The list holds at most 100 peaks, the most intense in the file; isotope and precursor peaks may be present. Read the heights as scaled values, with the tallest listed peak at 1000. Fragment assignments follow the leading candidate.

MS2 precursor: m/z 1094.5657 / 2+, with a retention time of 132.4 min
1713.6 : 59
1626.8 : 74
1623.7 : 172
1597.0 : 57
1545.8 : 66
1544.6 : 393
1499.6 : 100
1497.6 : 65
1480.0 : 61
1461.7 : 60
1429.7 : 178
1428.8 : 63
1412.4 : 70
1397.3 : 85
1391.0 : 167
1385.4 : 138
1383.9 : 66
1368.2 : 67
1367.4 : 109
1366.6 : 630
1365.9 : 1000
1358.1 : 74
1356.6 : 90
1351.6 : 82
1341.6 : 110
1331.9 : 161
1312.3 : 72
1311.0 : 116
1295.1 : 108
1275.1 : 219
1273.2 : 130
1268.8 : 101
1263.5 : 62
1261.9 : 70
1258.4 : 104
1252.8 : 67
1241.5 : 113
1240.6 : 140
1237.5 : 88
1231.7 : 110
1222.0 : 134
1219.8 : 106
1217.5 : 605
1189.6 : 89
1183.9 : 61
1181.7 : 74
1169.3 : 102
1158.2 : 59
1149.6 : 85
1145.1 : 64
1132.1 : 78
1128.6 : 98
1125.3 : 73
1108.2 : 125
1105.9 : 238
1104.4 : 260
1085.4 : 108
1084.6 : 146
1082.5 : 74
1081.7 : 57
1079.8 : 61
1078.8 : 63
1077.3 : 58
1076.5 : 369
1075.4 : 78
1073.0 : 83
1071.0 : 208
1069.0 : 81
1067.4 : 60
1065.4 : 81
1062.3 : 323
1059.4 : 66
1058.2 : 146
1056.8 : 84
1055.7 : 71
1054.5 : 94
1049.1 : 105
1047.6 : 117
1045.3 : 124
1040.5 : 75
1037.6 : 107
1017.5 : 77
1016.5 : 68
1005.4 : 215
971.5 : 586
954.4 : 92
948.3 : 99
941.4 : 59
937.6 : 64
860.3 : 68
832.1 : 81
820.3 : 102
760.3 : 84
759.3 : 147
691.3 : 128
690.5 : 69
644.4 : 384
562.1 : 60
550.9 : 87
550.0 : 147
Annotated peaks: y6 644.4, y7 +D 759.3, y9 +PD 971.5, y10 +L 1084.6, y12 +GV 1240.6, y15 +EEQ 1626.8, b3 +[TMT6plex]-C[Carbamidomethyl]TA 562.1, b4 +E 691.3, b5 +E 820.3, b6 +Q 948.3, b7 +G 1005.4, b8 +V 1104.4, b9 +L 1217.5, b11 +PD 1429.7, b12 +D 1544.6, y9-17 954.4, y10-17 1067.4, y13-17 1351.6, a8 1076.5, a9 1189.6, y7 13C 760.3, y12 13C 1241.5, b12 13C 1545.8
Assignment: [TMT6plex]-C[Carbamidomethyl]TAEEQGVLPDDLSGVIR - confident, 99%
Mods: a TMT 6/10/11-plex tag on the N-terminus and carbamidomethylation on C1; Calculated mass: 2187.1044 Da; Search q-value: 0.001; Source protein: Guanine nucleotide-binding protein G(i) subunit alpha-2 (GNAI2, P04899); Protein positions: 112-129; Organism: Homo sapiens; Observed mass: 2187.117 Da; Cleavage: one end was not made by the enzyme

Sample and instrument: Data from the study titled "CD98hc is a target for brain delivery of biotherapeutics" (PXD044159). The sample is from Homo sapiens. Proteins were digested with trypsin. Spectra were recorded on Orbitrap Fusion using CID fragmentation. MS2 resolution: low (0.5 m/z tolerance).